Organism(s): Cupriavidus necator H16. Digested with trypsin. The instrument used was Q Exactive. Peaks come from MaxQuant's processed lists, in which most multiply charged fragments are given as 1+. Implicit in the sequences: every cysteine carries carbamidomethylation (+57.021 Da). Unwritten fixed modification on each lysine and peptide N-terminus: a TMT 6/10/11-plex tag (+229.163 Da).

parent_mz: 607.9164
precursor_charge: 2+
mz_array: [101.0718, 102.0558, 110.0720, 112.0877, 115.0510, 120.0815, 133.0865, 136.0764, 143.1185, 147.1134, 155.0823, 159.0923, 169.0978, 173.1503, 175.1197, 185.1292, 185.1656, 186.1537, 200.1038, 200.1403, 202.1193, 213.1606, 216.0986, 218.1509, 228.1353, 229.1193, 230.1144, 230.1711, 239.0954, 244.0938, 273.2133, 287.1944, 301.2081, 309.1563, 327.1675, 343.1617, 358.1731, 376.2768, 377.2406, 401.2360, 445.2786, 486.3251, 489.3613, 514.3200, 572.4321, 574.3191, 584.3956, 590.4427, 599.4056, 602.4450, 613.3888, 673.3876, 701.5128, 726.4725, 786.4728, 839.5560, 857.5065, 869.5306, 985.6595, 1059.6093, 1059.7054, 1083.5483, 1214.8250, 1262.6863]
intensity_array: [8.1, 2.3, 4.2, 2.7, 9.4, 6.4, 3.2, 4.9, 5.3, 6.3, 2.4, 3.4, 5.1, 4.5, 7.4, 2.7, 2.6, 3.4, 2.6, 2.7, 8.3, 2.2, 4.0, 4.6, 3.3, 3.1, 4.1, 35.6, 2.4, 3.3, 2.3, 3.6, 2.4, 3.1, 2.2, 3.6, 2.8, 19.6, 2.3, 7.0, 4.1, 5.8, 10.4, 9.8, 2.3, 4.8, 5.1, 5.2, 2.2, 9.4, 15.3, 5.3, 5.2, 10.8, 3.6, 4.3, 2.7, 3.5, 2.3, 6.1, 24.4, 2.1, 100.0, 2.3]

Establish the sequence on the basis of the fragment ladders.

At charge 2+, a precursor m/z of 607.9164 gives a neutral mass of 1213.818 Da.

y series (read from the C-terminus; start 19.018, water plus a proton):
y1 376.2768: +357.2590 = K(+229.16)
y2 489.3613: +113.0845 = L/I
y3 602.4450: +113.0837 = L/I
y4 701.5128: +99.0678 = V
Whole peptide (MH+) minus the last y ion: 513.31 = possibly Q + R, after taking off the terminal +229.16

b series, N-terminal end first, starting from the mass of a proton (1.007):
b1 287.1944: +286.1871 = G with the terminal +229.16
b2 401.2360: +114.0416 = N
b3 514.3200: +113.0840 = L/I
b4 613.3888: +99.0688 = V
b5 726.4725: +113.0837 = L/I
b6 839.5560: +113.0835 = L/I
Interval from the last b ion to the full peptide (MH+ less H2O): 357.26 = K(+229.16)

Matched peptide: GNLVIIK. Calculated mass: 1213.816 Da. Caveat: nothing in these steps tells L from I.

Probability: 95%
Fragment assignments: 1214.8250 (precursor) | 230.1711 (whole tag) | 376.2768 (y1) | 613.3888 (b4) | 726.4725 (b5) | 489.3613 (y2) | 514.3200 (b3) | 602.4450 (y3) | 401.2360 (b2) | 486.3251 (a3) | 701.5128 (y4) | 839.5560 (b6) | 287.1944 (b1) | 599.4056 (precursor-NH3²⁺)